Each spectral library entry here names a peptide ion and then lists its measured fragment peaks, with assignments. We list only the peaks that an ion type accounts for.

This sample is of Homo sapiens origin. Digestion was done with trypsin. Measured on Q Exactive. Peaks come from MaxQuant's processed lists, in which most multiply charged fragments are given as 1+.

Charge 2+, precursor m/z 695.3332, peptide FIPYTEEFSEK
147.11 (579) (y1);
233.13 (1767) (internal-PY-CO);
233.16 (2230) (a2);
261.12 (719) (internal-PY);
261.16 (215) (b2);
358.21 (590) (b3);
362.17 (152) (internal-PYT);
363.19 (177) (y3);
510.25 (500) (y4);
639.30 (224) (y5);
768.34 (581) (y6);
869.38 (2995) (y7);
1032.44 (1452) (y8);
1111.49 (1655) (y9-H2O);
1129.50 (9999) (y9)
ID confidence: firm

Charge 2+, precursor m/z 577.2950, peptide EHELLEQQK
147.11 (2157) (y1);
215.14 (221) (internal-EL-CO);
239.11 (1511) (a2);
243.13 (474) (internal-EL);
249.10 (7236) (b2-H2O);
257.16 (447) (y2-H2O);
258.14 (1443) (y2-NH3);
267.11 (9037) (b2);
275.17 (1100) (y2);
378.14 (6332) (b3-H2O);
385.22 (1182) (y3-H2O);
386.20 (1571) (y3-NH3);
396.15 (4848) (b3);
403.23 (1434) (y3);
491.22 (3413) (b4-H2O);
499.25 (260) (internal-LEQQ);
504.26 (265) (y8-NH3 2+);
509.23 (1997) (b4);
514.26 (301) (y4-H2O);
532.27 (3220) (y4);
604.31 (1345) (b5-H2O);
622.32 (1422) (b5);
645.35 (4902) (y5);
733.35 (1020) (b6-H2O);
741.41 (314) (y6-NH3);
751.36 (1207) (b6);
758.44 (6303) (y6);
869.47 (556) (y7-H2O);
879.43 (1074) (b7);
887.48 (9999) (y7);
1024.54 (5312) (y8)
ID confidence: firm